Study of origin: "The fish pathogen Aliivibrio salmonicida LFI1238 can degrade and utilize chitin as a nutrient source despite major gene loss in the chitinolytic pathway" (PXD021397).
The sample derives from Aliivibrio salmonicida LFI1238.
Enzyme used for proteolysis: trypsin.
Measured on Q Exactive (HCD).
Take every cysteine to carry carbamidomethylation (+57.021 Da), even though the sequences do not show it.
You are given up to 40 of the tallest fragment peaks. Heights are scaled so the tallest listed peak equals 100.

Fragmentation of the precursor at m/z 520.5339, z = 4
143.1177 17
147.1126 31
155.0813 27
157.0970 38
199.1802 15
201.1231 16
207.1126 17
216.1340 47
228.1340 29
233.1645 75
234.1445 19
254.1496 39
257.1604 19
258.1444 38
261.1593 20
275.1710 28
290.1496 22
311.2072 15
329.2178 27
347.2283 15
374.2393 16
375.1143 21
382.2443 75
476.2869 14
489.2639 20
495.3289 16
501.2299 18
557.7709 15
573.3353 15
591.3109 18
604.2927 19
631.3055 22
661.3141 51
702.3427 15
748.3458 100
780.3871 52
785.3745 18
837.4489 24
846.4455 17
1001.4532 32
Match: SKIFDFVKPGVISGDDVQK
Probability correct: 0.99
Backbone bonds with an ion: 12 of 18 | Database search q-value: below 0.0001 | Source protein: Fructose-bisphosphate aldolase (fbaA, B6EMW3) | Residues: 2-20 | Precursor neutral mass: 2078.106 Da | Order taken from the database: S1-K2, F6-V7, K8-I12
Fragment assignments:
y1 147.1126
y2 275.1710
y3 374.2393
y4 489.2639
y5 604.2927
y6 661.3141
y7 748.3458
b2 216.1340
b3 329.2178
b4 476.2869
b5 591.3109
b7 837.4489
y2-H2O 257.1604
y2-NH3 258.1444
b3-H2O 311.2072
int(PGV) 254.1496
int(SGDD) 375.1143
int(VKPG) 382.2443
Likely interfering peptide: GVAAFLSEHADDLSK, charge 3, m/z 520.60; its peaks: b2 157.0970, b3 228.1340, y2 234.1445, y3 347.2283, y7 785.3745, y9 1001.4532